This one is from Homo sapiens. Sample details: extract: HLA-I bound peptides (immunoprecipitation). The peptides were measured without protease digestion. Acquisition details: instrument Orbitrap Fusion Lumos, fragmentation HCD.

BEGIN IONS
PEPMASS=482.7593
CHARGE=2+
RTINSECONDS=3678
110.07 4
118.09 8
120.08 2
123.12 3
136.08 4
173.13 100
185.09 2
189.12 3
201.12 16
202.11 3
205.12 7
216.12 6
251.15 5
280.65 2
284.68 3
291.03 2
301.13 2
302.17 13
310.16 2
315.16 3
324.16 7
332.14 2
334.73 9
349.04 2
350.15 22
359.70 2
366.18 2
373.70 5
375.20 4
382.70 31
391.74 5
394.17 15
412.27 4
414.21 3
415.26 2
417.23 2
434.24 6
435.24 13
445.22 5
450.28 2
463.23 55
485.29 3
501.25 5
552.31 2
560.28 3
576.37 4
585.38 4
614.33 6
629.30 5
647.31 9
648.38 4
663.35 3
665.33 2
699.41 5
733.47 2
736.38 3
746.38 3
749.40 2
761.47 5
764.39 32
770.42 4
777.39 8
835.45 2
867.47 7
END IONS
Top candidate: SLPDHLPSV (confidence 99%)
Intensity explained: 66%
Species: Homo sapiens
Observed mass: 963.504 Da
Order not fixed by the main ion series: S1-L2, P3-D4
Fragment annotation:
mz,ion
110.07,immonium H
118.09,y(1)
173.13,a(2)
185.09,PS internal
201.12,b(2)
205.12,y(2)
251.15,HL internal
302.17,y(3)
350.15,PDH internal
366.18,DHL internal
373.70,y(7)-H2O 2+
382.70,y(7) 2+
415.26,y(4)
435.24,HLPS internal
463.23,LPDH internal
552.31,y(5)
560.28,PDHLP internal
647.31,PDHLPS internal
663.35,b(6)
746.38,y(7)-H2O
764.39,y(7)